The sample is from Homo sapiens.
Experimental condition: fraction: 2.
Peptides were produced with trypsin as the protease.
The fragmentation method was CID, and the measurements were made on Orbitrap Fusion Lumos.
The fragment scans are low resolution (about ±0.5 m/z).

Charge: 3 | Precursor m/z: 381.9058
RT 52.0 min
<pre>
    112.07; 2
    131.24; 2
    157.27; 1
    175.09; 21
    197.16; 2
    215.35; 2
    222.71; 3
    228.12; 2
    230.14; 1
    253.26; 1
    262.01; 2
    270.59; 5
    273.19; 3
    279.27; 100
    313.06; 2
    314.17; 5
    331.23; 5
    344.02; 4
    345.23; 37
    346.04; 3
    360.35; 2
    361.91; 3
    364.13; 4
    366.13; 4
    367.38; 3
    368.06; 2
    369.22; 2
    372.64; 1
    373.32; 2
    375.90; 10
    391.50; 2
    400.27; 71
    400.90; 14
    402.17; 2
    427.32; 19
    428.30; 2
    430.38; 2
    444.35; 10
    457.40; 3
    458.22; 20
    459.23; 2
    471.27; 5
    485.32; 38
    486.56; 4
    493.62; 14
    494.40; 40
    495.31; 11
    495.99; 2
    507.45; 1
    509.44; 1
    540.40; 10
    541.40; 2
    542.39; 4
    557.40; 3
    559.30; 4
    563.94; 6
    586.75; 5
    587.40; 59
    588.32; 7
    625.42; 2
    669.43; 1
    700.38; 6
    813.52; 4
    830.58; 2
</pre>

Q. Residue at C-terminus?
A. R, that is, arginine.

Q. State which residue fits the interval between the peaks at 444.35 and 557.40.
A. Observed 113.05, residue mass 113.08, matched to leucine or isoleucine (L/I).

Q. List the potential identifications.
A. [TMT6plex]-DIEILRR
Assignment confidence: 99%
Competing matches: n/a

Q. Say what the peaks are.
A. 175.09 is y1, 331.23 is y2, 444.35 is y3, 222.71 is y3^2, 557.40 is y4, 279.27 is y4^2, 400.27 is y6^2, 345.23 is b1, 458.22 is b2, 587.40 is b3, 700.38 is b4, 813.52 is b5, 485.32 is b6^2, 314.17 is y2-NH3, 427.32 is y3-NH3, 540.40 is y4-NH3, 430.38 is a2, 559.30 is a3, 375.90 is p-H2O^3, 428.30 is y3-NH3+i, 459.23 is b2+i, 541.40 is y4-NH3+i, 588.32 is b3+i